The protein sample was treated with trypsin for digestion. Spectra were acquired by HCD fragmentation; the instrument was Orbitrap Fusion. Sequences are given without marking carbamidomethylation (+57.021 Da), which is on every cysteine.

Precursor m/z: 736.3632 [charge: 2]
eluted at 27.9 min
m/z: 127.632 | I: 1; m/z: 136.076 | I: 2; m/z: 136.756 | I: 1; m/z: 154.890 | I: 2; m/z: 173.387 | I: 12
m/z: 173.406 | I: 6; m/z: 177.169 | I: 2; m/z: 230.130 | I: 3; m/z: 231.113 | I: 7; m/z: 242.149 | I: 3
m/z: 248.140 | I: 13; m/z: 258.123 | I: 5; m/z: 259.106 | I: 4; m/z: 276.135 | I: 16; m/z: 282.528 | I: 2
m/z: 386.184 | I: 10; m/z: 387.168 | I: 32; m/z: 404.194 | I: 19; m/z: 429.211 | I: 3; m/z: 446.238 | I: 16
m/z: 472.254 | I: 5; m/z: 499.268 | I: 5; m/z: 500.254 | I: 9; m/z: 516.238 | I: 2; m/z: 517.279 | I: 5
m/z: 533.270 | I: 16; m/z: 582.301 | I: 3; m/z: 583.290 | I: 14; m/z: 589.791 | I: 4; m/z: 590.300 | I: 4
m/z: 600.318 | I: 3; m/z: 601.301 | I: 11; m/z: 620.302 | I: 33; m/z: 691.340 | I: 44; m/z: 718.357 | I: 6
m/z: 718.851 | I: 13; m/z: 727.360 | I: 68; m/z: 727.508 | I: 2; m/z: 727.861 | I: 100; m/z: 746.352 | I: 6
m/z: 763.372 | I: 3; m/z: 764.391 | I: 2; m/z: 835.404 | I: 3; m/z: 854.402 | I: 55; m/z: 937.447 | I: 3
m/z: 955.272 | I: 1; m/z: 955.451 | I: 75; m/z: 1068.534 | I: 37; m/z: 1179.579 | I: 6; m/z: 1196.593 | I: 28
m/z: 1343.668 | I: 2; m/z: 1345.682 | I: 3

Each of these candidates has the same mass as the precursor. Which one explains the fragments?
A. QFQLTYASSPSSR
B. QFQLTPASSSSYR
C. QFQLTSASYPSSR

Choice A, QFQLTYASSPSSR.

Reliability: 99%
Peak labels: {"imm Y": 136.076, "int(QL)": 242.149, "a2": 248.140, "b2-18": 258.123, "b2-17": 259.106, "b2": 276.135, "b3-18": 386.184, "b3-17": 387.168, "b3": 404.194, "y4-17": 429.211, "y4": 446.238, "b4-18": 499.268, "b4-17": 500.254, "y5-17": 516.238, "b4": 517.279, "y5": 533.270, "y11-18^2+": 589.791, "b5-18": 600.318, "b5-17": 601.301, "y6": 620.302, "y7": 691.340, "precursor-18^2+": 727.360, "precursor-18^2+ M+1": 727.861, "b6-18": 763.372, "b7-17": 835.404, "y8": 854.402, "y9-18": 937.447, "y9": 955.451, "y10": 1068.534, "y11": 1196.593, "y12": 1343.668}